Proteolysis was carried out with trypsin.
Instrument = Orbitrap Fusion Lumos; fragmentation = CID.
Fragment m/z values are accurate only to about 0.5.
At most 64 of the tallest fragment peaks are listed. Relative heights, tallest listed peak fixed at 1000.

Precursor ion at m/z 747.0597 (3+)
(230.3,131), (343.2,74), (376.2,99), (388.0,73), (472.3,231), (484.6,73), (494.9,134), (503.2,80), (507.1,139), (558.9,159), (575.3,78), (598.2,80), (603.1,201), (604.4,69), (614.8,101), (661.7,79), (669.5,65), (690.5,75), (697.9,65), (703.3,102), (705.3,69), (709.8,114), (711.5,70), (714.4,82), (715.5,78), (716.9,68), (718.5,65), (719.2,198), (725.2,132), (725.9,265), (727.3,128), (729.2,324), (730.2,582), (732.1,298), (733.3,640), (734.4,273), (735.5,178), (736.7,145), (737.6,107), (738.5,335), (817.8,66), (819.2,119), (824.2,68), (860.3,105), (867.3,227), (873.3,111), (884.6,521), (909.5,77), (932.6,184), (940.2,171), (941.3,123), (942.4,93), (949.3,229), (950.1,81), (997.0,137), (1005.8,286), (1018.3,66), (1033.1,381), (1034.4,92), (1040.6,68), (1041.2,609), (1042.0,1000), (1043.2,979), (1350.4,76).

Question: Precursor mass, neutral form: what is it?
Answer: Mass (neutral) 2238.157 Da, computed as (m/z − 1.00728) × 3.

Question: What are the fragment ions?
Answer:
* 376.2 = y1
* 507.1 = y2
* 733.3 = y4
* 690.5 = y9(2+)
* 819.2 = y11(2+)
* 884.6 = y12(2+)
* 949.3 = y13(2+)
* 343.2 = b1
* 472.3 = b2
* 603.1 = b3
* 732.1 = b4
* 860.3 = b5
* 558.9 = b7(2+)
* 1350.4 = b9
* 867.3 = b12(2+)
* 932.6 = b13(2+)
* 1034.4 = y6-H2O
* 575.3 = a3
* 734.4 = y4 13C

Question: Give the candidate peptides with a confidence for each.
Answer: (tmt)-LEMEQQQAYRPEMK(tmt)
Estimated confidence: confident

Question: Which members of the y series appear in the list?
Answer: y1, y2, y4, y9, y11, y12 and y13.

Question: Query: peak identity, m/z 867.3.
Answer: m/z 867.3: b12(2+), the first 12 residues (LEMEQQQAYRPE), charge 2+.